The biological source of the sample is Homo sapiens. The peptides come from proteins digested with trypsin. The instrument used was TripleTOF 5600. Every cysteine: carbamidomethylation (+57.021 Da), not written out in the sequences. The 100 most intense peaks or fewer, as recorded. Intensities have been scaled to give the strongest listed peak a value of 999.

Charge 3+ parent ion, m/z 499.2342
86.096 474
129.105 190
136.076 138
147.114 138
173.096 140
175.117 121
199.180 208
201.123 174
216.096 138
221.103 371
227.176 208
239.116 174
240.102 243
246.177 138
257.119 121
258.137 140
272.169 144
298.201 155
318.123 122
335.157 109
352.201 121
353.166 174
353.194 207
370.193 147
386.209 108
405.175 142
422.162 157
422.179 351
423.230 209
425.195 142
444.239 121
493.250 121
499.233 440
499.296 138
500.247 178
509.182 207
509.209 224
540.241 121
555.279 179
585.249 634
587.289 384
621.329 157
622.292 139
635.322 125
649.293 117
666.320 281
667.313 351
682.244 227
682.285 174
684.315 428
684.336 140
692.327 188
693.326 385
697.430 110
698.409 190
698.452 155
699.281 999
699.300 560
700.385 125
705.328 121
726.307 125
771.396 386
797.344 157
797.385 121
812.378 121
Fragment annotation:
| m/z | ion |
|---|---|
| 86.10 | Imm-L/I |
| 136.08 | Imm-Y |
| 175.12 | y1 |
| 239.12 | b2-H2O |
| 240.10 | b2-NH3 |
| 257.12 | b2 |
| 318.12 | y2-NH3 |
| 352.20 | b3-H2O |
| 422.18 | y3 |
| 423.23 | b4-H2O |
| 499.23 | p^3+ |
| 555.28 | b5 |
| 585.25 | y4 |
| 666.32 | b6-H2O |
| 667.31 | b6-NH3 |
| 682.24 | y5-NH3 |
| 684.32 | y11^2+ |
| 684.34 | b6 |
| 699.28 | y5 |
| 812.38 | y6 |
Top hit: QQIANELNYSCR (99%)
PTMs: only the fixed ones
Calculated mass: 1494.6885 Da
Share of listed intensity explained: 42%
Backbone bonds with an ion: 8 of 11
Source protein: WASH complex subunit 5 (WASHC5, Q12768)
Location: 959-970
Observed mass: 1494.681 Da
Residues the ladder does not order: I3-N5, S10-C11